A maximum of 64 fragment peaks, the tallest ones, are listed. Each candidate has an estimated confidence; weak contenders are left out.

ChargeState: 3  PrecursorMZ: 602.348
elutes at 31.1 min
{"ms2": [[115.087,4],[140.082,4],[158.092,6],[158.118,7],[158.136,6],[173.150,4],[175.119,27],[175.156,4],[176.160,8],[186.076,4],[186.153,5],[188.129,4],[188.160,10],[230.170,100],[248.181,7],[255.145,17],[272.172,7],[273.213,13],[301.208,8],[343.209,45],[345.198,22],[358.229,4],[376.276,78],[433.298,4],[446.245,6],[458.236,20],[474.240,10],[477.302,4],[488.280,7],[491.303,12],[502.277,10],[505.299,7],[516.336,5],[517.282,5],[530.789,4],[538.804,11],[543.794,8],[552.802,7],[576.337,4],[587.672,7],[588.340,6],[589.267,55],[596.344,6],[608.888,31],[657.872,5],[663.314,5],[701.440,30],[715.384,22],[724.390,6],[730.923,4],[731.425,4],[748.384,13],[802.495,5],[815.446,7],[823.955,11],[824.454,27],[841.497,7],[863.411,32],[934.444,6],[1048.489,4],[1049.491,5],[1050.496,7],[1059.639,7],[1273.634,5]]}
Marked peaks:
m/z 376.276: y1+
m/z 491.303: y2+
m/z 701.440: y4+
m/z 802.495: y5+
m/z 608.888: y7++
m/z 730.923: y9++
m/z 345.198: b1+
m/z 474.240: b2+
m/z 589.267: b3+
m/z 502.277: b5++
m/z 552.802: b6++
m/z 657.872: b8++
m/z 715.384: b9++
m/z 543.794: b6-H2O++
m/z 446.245: a2+
m/z 596.344: parent-H2O+++
m/z 516.336: int GK(tmt)T
m/z 230.170: tag ion
m/z 731.425: y9++ isotope
Peptide candidates:
1. (tmt)-DEDGK(tmt)TPLDK(tmt) (0.99)
Calculated mass: 1804.0187 Da | Observed mass: 1804.022 Da | Residues whose order the peaks leave open: G4-K5, P7-L8

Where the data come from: Sample origin: Mus musculus. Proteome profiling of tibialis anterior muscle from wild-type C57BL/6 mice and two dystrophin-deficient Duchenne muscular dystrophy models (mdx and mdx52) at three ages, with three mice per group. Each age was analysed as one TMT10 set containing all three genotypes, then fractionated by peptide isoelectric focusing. Sample conditions: strain: C57BL/6 background; material: tibialis anterior muscle; health: mixed: healthy and Duchenne muscular dystrophy models; time: 16 weeks of age; multiplexed genotypes: wild type, mdx, mdx52 (3 mice each); fraction: IEF fraction 29. Enzymatic digestion was performed using trypsin. Note that the data were acquired on Q Exactive with HCD fragmentation.